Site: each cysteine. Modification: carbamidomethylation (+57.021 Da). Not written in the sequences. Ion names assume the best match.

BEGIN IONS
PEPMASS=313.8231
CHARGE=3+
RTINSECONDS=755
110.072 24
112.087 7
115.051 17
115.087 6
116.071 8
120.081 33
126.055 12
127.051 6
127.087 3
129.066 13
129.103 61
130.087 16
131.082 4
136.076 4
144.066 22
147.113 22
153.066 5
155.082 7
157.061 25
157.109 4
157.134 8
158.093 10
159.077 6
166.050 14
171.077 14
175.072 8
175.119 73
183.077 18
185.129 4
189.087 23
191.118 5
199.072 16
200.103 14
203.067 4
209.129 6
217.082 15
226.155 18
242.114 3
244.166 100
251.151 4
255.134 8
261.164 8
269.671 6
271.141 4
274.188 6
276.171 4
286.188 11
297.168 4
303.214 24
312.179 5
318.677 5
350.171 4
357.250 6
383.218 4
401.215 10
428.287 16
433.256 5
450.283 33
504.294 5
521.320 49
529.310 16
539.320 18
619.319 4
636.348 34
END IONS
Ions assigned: imm. R-17 at 112.087, imm. F at 120.081, y(1)-18 at 157.109, y(1)-17 at 158.093, a(2) at 175.072, y(1) at 175.119, b(2) at 203.067, y(4)^2+ at 261.164, y(2)-17 at 286.188, y(2) at 303.214, y(5)^2+ at 318.677, y(3)-17 at 433.256, y(3) at 450.283, y(4)-17 at 504.294, y(4) at 521.320, y(5)-17 at 619.319, y(5) at 636.348
Rank 1: SDTDAFKR
Estimated confidence: 99%
Chemical formula: C39H62N12O15; Mass error: +1.8 ppm; Intensity explained: 33%; Bond coverage: 6 of 7; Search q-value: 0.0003; Measured neutral mass: 938.447 Da

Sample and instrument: The analysed material came from Mus musculus. Proteomic comparison of isolated lung alveolar type 2 cells from postnatal day 21 mice. Mice carry the surfactant protein C I73T knock-in mutation, with or without AT2-specific Emc3 deletion, and are compared with controls. The aim is to see how Emc3 loss changes the proteome altered by the mutation. The sample: strain: C57BL/6J; material: isolated lung alveolar type 2 cells; genotype: Sftpc I73T knock-in (I73T/CreERT). Digestion protease: trypsin. Instrument: Q Exactive HF; fragmentation: HCD.